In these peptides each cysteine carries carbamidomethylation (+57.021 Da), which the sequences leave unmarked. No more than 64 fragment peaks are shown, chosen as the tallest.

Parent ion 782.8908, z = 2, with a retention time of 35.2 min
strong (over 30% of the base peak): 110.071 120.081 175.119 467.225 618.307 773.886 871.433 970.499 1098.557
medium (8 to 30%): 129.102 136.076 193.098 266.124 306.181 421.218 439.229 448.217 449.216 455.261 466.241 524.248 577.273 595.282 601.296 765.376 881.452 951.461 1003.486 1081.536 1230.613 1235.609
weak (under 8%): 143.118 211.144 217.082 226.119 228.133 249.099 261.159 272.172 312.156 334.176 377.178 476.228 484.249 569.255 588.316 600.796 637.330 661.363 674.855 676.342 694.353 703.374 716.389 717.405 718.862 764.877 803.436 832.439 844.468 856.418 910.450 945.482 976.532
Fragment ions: 175.119 [y1], 377.178 [y3], 524.248 [y4], 637.330 [y5], 871.433 [y7], 970.499 [y8], 1098.557 [y9], 1235.609 [y10], 618.307 [y10++], 674.855 [y11++], 217.082 [b2], 467.225 [b4], 595.282 [b5], 694.353 [b6], 1081.536 [y9-NH3], 312.156 [b3-H2O], 449.216 [b4-H2O], 577.273 [b5-H2O], 676.342 [b6-H2O], 910.450 [b8-H2O], 439.229 [a4], 773.886 [precursor-H2O++], 228.133 [int QV], 261.159 [int FL], 266.124 [int HQ], 334.176 [int VSF], 466.241 [int SLHQ], 110.071 [Imm-H], 120.081 [Imm-F]
Rank 1: ESLHQVSFLFSDR (0.99)
Elemental formula: C70H105N19O22
Calculated monoisotopic mass: 1563.7682 Da
Precursor error: -0.7 ppm
Source protein: Catalase (CAT, P04040)
Position in protein: 191-203
Protein's organism: Homo sapiens
Order taken from the database: E1-S2, S7-F8, S11-D12

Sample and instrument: The sample comes from Homo sapiens. The sample: run type: fraction series; strain: MHCC97H; material: cells; health: hepatocellular carcinoma; method: Q Exactive, data-dependent LC-MS/MS; fraction: fraction 11. Fragmentation was carried out by HCD.